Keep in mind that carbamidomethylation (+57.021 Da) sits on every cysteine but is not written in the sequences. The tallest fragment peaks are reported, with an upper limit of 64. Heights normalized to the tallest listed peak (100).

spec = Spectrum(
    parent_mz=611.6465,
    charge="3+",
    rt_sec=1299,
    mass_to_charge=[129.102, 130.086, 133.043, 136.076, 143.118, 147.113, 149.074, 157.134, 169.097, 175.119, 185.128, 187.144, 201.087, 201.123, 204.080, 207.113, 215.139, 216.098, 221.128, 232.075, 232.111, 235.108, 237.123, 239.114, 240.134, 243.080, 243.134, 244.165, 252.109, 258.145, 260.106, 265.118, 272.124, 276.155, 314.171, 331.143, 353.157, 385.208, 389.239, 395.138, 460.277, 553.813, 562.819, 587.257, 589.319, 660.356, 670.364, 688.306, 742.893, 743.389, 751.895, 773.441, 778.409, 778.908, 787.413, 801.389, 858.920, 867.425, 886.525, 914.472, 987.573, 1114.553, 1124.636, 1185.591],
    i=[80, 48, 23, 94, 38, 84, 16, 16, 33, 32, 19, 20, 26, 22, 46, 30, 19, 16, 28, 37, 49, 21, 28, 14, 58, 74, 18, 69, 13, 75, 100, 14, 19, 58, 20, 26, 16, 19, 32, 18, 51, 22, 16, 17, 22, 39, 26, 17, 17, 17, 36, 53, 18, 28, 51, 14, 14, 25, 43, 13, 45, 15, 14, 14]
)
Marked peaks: 147.11 -> y1, 276.16 -> y2, 389.24 -> y3, 460.28 -> y4, 589.32 -> y5, 660.36 -> y6, 773.44 -> y7, 886.53 -> y8, 987.57 -> y9, 1124.64 -> y10, 562.82 -> y10++, 670.36 -> y12++, 751.90 -> y13++, 787.41 -> y14++, 867.43 -> y15++, 260.11 -> b2, 331.14 -> b3, 129.10 -> y1-H2O, 130.09 -> y1-NH3, 258.15 -> y2-H2O, 553.81 -> y10-H2O++, 742.89 -> y13-H2O++, 743.39 -> y13-NH3++, 778.41 -> y14-H2O++, 778.91 -> y14-NH3++, 858.92 -> y15-NH3++, 232.11 -> a2, 157.13 -> internal LA-CO, 185.13 -> internal LA, 187.14 -> internal TI-CO, 201.09 -> internal AE, 204.08 -> internal CA-CO, 207.11 -> internal AY-CO, 215.14 -> internal TI, 216.10 -> internal TN, 232.08 -> internal CA, 235.11 -> internal AY, 237.12 -> internal YT-CO, 239.11 -> internal HT, 243.13 -> internal LE, 252.11 -> internal NH, 265.12 -> internal YT, 272.12 -> internal AEA, 314.17 -> internal LAE, 353.16 -> internal TNH, 385.21 -> internal LAEA, 395.14 -> internal CAY, 133.04 -> Imm-C(cam), 136.08 -> Imm-Y
Best match: VCAYTNHTILAEALEK (confident)
PTMs: only the fixed ones; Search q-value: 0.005; Cleavage: one end was not made by the enzyme

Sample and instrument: The protease used was trypsin. How were the spectra acquired? On Q Exactive, using HCD.